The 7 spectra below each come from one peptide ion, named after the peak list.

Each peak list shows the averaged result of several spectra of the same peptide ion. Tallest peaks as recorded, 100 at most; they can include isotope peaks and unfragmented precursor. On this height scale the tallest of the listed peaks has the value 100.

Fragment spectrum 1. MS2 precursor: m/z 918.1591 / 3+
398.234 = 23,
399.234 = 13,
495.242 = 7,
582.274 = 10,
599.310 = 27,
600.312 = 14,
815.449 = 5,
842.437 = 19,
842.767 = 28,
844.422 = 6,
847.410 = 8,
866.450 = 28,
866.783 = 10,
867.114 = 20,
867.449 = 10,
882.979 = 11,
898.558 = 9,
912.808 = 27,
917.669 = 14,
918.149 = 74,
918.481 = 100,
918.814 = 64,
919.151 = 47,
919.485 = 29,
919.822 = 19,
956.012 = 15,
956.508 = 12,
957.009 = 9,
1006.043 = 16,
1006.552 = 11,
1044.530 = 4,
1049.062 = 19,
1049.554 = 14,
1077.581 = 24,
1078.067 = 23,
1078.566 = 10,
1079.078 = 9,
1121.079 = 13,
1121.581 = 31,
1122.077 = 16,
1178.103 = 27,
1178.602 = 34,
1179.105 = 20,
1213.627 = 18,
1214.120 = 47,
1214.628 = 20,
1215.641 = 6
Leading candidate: GVAVANSGSVFSADVADHAVGLLIDVLR - 0.90
Molecular formula: C121H198N34O39 | Matched intensity: 75%
Annotated peaks: b5 = 398.234; b5 13C = 399.234; b6-NH3 = 495.242; b7-NH3 = 582.274; b7 = 599.310; b7 13C = 600.312; b10 = 842.437; y8 = 898.558; precursor 3+ = 918.149; precursor 3+ 13C = 918.481; precursor 3+ 13C2 = 918.814; precursor 3+ 13C3 = 919.151; y18 2+ = 956.012; y18 2+ 13C = 956.508; y18 2+ 13C2 = 957.009; y20 2+ = 1049.062; y20 2+ 13C = 1049.554; y21 2+ = 1077.581; y21 2+ 13C = 1078.067; y21 2+ 13C2 = 1078.566; y21 2+ 13C3 = 1079.078; y22 2+ = 1121.079; y22 2+ 13C = 1121.581; y22 2+ 13C2 = 1122.077; y23 2+ = 1178.103; y23 2+ 13C = 1178.602; y23 2+ 13C2 = 1179.105; y24 2+ = 1213.627; y24 2+ 13C = 1214.120; y24 2+ 13C2 = 1214.628

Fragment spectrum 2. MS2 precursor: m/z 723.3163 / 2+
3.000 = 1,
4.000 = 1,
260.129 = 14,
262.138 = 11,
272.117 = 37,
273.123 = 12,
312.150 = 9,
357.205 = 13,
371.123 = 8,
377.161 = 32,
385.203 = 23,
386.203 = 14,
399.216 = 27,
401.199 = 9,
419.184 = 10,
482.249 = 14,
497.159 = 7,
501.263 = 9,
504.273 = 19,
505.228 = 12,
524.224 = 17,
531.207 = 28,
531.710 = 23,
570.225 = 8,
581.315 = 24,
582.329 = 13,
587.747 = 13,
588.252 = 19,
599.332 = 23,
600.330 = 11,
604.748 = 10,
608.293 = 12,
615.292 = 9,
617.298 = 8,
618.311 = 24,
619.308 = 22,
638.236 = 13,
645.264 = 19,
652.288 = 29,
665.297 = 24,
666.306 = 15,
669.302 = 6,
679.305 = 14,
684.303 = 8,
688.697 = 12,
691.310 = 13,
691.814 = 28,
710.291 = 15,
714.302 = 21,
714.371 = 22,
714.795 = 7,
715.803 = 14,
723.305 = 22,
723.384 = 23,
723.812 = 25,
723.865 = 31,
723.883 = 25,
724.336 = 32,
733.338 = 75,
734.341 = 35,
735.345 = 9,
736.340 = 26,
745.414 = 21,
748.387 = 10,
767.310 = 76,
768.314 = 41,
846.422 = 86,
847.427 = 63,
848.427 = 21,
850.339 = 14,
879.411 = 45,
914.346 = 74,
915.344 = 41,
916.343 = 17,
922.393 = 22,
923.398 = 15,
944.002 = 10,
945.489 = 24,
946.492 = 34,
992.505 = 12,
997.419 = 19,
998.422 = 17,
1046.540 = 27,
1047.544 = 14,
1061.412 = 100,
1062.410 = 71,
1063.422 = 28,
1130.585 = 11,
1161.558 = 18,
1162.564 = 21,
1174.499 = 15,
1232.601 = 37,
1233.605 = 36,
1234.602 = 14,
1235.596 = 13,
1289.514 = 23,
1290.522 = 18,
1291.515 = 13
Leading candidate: GVDLFM(+15.99)DQFDDK - 0.99
Molecular formula: C63H92N14O23S | Matched intensity: 44%
Annotated peaks: y2 = 262.138; b3 = 272.117; b3 13C = 273.123; a4 = 357.205; y3 = 377.161; b4 = 385.203; y4 = 524.224; y8 2+ = 531.207; y8 2+ 13C = 531.710; y9 2+ = 587.747; y9 2+ 13C = 588.252; y10 2+ = 645.264; y5 = 652.288; b6 = 679.305; precursor-CH4SO 2+ = 691.310; precursor-H2O 2+ = 714.302; precursor-H2O 2+ 13C = 714.795; precursor 2+ = 723.305; precursor 2+ 13C = 723.812; y6 = 767.310; y6 13C = 768.314; y7-CH4SO = 850.339; y7 = 914.346; y7 13C = 915.344; y7 13C2 = 916.343; b8 = 922.393; b8 13C = 923.398; y8-CH4SO = 997.419; y8-CH4SO 13C = 998.422; y8 = 1061.412; y8 13C = 1062.410; y8 13C2 = 1063.422; y9 = 1174.499; y10 = 1289.514; y10 13C = 1290.522; y10 13C2 = 1291.515

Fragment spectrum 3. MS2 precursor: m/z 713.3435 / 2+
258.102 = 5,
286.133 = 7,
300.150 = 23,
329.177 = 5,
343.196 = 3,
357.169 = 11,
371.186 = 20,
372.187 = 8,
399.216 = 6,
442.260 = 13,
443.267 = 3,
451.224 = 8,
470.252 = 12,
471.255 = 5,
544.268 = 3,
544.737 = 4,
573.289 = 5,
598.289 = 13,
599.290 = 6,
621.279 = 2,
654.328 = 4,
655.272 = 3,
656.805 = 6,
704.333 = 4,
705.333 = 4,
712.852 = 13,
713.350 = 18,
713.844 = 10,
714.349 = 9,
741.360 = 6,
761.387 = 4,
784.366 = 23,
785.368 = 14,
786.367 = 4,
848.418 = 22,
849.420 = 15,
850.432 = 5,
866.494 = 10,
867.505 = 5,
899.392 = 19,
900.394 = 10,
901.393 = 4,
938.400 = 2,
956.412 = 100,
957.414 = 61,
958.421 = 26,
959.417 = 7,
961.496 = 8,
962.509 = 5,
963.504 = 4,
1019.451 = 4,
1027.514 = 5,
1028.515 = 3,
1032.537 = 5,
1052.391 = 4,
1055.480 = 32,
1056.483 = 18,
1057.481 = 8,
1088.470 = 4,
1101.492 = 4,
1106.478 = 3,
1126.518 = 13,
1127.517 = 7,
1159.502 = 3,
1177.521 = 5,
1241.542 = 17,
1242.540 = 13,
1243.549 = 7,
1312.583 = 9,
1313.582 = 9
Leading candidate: IADAVGDWFFER - 0.99
Molecular formula: C67H92N16O19 | Matched intensity: 72%
Annotated peaks: int ADA = 258.102; int DAV = 286.133; b3 = 300.150; a4 = 343.196; int ADAV = 357.169; b4 = 371.186; b4 13C = 372.187; a5 = 442.260; a5 13C = 443.267; y3 = 451.224; b5 = 470.252; b5 13C = 471.255; y4 = 598.289; y4 13C = 599.290; y10 2+ = 621.279; precursor-H2O 2+ = 704.333; y5 = 784.366; y5 13C = 785.368; y5 13C2 = 786.367; y6 = 899.392; y6 13C = 900.394; y6 13C2 = 901.393; y7-H2O = 938.400; y7 = 956.412; y7 13C = 957.414; y7 13C2 = 958.421; y7 13C3 = 959.417; y8 = 1055.480; y8 13C = 1056.483; y8 13C2 = 1057.481; y9 = 1126.518; y9 13C = 1127.517; y10 = 1241.542; y10 13C = 1242.540; y10 13C2 = 1243.549; y11 = 1312.583; y11 13C = 1313.582

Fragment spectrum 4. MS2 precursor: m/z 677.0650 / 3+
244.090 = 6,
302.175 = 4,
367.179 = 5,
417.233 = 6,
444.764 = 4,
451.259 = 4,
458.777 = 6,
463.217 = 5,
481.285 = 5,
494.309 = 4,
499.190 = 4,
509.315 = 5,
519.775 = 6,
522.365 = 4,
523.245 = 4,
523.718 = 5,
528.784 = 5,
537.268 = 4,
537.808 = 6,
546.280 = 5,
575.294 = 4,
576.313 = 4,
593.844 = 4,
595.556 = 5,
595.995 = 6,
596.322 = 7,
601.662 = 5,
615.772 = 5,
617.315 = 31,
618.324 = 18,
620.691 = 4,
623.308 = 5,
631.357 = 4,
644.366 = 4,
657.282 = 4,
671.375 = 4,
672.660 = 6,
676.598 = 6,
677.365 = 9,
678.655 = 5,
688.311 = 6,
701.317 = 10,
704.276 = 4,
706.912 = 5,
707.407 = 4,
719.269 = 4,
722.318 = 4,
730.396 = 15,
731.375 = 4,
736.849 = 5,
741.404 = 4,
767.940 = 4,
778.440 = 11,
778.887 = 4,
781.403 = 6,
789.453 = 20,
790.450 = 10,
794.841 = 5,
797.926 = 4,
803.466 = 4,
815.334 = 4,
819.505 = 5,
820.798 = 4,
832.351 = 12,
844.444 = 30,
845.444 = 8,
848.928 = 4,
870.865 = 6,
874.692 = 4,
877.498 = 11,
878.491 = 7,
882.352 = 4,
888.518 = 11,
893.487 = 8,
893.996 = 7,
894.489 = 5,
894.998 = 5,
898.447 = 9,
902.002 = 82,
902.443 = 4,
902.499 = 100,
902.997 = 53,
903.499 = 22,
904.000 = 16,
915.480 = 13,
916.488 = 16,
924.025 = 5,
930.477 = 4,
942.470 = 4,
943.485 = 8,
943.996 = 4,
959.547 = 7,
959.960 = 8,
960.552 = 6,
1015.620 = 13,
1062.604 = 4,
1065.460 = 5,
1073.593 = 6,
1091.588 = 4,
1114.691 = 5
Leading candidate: IIPERPIPVVANLAEIER - 0.99
Molecular formula: C92H157N25O26 | Matched intensity: 51%
Annotated peaks: y3 = 417.233; b8 2+ = 458.777; y4 = 546.280; y16 3+ = 601.662; y5 = 617.315; y5 13C = 618.324; precursor-NH3 3+ = 671.375; b13 2+ = 706.912; b13 2+ 13C = 707.407; y6 = 730.396; b7 = 819.505; y7 = 844.444; y7 13C = 845.444; y16-NH3 2+ = 893.487; y16-NH3 2+ 13C = 893.996; y16-NH3 2+ 13C2 = 894.489; y16-NH3 2+ 13C3 = 894.998; y8-NH3 = 898.447; y16 2+ = 902.002; y16 2+ 13C = 902.499; y16 2+ 13C2 = 902.997; y16 2+ 13C3 = 903.499; y8 = 915.480; b9 = 1015.620; b10 = 1114.691

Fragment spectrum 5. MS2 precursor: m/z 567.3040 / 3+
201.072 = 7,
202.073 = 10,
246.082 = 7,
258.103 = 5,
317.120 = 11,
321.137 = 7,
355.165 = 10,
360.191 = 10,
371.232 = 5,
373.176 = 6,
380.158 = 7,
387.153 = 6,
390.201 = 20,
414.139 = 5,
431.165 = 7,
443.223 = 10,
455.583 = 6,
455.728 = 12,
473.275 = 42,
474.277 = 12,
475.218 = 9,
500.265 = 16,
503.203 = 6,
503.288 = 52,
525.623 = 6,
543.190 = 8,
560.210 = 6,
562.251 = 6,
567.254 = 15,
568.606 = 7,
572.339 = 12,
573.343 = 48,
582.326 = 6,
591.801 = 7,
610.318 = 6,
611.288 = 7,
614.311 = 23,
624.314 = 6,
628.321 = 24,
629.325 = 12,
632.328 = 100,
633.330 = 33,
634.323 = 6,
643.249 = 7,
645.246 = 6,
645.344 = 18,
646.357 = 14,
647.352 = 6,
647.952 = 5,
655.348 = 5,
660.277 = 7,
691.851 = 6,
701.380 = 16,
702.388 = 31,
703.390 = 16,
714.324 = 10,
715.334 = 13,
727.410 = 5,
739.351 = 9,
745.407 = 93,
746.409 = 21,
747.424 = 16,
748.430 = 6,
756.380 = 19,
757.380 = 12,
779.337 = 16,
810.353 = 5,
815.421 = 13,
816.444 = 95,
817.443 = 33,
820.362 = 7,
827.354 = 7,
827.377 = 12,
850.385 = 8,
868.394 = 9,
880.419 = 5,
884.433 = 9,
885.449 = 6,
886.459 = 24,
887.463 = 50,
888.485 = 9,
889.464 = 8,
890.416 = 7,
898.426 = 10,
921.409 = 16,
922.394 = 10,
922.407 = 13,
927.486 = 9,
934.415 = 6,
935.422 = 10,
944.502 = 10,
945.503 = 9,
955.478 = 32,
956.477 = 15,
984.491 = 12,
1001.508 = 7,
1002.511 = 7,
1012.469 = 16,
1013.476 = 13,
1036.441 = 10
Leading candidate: KLEEQQQAIELQSR - 0.99
Molecular formula: C71H122N22O26 | Matched intensity: 48%
Annotated peaks: int EQ = 258.103; y3-NH3 = 373.176; y3 = 390.201; b4 = 500.265; y4 = 503.288; y10-H2O 2+ = 591.801; b5-H2O = 610.318; b5-NH3 = 611.288; y5-H2O = 614.311; b5 = 628.321; b5 13C = 629.325; y5 = 632.328; y5 13C = 633.330; y5 13C2 = 634.323; y6-H2O = 727.410; b6-NH3 = 739.351; y6 = 745.407; y6 13C = 746.409; y6 13C2 = 747.424; y6 13C3 = 748.430; b6 = 756.380; b6 13C = 757.380; y7 = 816.444; y7 13C = 817.443; b7 = 884.433; b7 13C = 885.449; y8-NH3 = 927.486; y8 = 944.502; y8 13C = 945.503; b8 = 955.478; b8 13C = 956.477

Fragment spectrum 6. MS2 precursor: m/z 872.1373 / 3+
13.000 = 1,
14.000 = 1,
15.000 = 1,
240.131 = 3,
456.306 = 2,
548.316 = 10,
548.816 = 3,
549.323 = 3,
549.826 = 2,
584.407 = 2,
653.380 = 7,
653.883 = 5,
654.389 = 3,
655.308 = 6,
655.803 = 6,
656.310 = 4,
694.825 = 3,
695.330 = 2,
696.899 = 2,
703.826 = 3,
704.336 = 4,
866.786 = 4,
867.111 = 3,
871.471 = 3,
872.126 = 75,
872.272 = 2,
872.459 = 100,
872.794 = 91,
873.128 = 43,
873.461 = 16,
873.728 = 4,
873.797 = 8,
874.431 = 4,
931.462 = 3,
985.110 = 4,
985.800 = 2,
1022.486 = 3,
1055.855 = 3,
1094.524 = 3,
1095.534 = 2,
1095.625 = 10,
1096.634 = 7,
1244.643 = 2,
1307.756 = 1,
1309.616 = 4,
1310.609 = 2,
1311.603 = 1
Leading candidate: KELDTSSIGYQSPLPADEVKPLVK - 0.90
Molecular formula: C117H192N28O39 | Matched intensity: 89%
Annotated peaks: b2-H2O = 240.131; y4 = 456.306; y10 2+ = 548.316; y10 2+ 13C = 548.816; y10 2+ 13C2 = 549.323; y10 2+ 13C3 = 549.826; y5 = 584.407; y12 2+ = 653.380; y12 2+ 13C = 653.883; y12 2+ 13C2 = 654.389; b12 2+ = 655.308; b12 2+ 13C = 655.803; b12 2+ 13C2 = 656.310; b13-H2O 2+ = 694.825; b13-H2O 2+ 13C = 695.330; y13 2+ = 696.899; b13 2+ = 703.826; b13 2+ 13C = 704.336; precursor 3+ = 872.126; precursor 3+ 13C = 872.459; precursor 3+ 13C2 = 872.794; precursor 3+ 13C3 = 873.128; b8 = 874.431; b9 = 931.462; b10 = 1094.524; b10 13C = 1095.534; y10 = 1095.625; y10 13C = 1096.634; b12 = 1309.616; b12 13C = 1310.609; b12 13C2 = 1311.603

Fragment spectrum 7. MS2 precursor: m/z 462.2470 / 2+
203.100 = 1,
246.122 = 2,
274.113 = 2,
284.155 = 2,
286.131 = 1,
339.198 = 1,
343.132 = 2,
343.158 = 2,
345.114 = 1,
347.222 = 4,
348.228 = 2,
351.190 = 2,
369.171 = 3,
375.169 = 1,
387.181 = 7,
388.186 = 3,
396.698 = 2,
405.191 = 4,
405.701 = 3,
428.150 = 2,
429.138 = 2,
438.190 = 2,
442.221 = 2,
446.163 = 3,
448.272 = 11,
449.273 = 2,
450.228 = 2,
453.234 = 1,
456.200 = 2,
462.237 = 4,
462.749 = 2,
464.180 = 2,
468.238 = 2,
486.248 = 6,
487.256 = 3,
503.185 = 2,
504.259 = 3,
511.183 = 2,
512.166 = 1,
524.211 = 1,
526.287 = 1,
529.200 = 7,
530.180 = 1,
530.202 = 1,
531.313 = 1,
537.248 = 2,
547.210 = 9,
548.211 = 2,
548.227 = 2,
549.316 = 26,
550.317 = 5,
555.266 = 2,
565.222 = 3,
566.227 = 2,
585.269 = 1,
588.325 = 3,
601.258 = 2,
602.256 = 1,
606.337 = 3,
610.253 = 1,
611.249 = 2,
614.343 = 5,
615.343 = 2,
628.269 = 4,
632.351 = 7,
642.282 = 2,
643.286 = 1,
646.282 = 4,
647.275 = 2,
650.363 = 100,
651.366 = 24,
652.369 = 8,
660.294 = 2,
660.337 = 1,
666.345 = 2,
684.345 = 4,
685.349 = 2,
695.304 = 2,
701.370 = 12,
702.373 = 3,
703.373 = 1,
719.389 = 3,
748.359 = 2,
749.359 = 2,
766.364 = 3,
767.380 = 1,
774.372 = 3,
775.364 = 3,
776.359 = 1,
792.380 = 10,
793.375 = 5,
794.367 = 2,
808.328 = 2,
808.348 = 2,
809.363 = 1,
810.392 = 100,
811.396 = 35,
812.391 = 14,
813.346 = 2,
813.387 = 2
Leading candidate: LC(+57.02)TTTTVK - 0.99
Molecular formula: C38H70N10O14S | Matched intensity: 68%
Annotated peaks: int TT = 203.100; a2 = 246.122; b2 = 274.113; y3 = 347.222; y3 13C = 348.228; b3 = 375.169; y7-H2O 2+ = 396.698; int TTTT = 405.191; y7 2+ = 405.701; y4 = 448.272; y4 13C = 449.273; precursor-H2O 2+ = 453.234; precursor 2+ = 462.237; int C(+57.02)TTT = 464.180; y5-H2O = 531.313; y5 = 549.316; y5 13C = 550.317; y6-H2O = 632.351; y6 = 650.363; y6 13C = 651.366; y6 13C2 = 652.369; b6-H2O = 660.294; y7-H2O = 792.380; y7-H2O 13C = 793.375; y7-H2O 13C2 = 794.367; y7 = 810.392; y7 13C = 811.396; y7 13C2 = 812.391; y7 13C3 = 813.387

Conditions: Sample from Zea mays. How were the ions fragmented? By CID.